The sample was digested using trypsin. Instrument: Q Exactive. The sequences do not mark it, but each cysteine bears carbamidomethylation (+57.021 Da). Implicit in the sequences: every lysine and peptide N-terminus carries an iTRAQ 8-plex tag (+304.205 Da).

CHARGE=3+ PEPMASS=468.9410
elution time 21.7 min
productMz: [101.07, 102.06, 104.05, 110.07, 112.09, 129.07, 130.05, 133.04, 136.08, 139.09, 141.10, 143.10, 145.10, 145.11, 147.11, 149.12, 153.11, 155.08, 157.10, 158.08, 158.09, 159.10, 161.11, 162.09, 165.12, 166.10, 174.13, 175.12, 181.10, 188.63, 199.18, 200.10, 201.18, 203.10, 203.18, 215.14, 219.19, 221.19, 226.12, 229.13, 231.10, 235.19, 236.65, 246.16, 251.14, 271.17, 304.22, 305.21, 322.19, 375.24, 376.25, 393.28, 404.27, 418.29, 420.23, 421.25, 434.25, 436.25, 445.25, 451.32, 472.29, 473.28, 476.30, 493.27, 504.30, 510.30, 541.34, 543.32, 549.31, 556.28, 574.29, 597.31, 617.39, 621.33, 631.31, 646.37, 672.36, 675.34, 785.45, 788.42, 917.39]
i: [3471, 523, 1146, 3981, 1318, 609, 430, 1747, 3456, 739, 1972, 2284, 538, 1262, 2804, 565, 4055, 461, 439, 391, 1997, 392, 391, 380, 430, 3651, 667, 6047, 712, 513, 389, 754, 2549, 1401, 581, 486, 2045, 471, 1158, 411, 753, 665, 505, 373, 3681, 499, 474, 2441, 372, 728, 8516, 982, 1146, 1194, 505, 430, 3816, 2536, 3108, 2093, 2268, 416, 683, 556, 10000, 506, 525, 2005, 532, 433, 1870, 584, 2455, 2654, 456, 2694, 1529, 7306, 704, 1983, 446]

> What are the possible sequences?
{"AQIITEAQAR": "99%"}

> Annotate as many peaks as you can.
101.07 immonium Q, 102.06 immonium E, 112.09 immonium R-NH3, 158.09 y(1)-NH3, 175.12 y(1), 229.13 y(2)-NH3, 246.16 y(2), 305.21 whole tag, 376.25 b(1), 445.25 y(4), 476.30 a(2), 504.30 b(2), 556.28 y(5)-H2O, 574.29 y(5), 617.39 b(3), 675.34 y(6), 788.42 y(7)

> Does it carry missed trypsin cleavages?
None present.

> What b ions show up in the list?
b1, b2 and b3.

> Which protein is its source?
Signal transducer and activator of transcription (STAT6, A0A345BSX0), residues 353 to 362.

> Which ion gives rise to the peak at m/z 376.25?
That peak, m/z 376.25, is b(1): the first residue (A), charge 1+.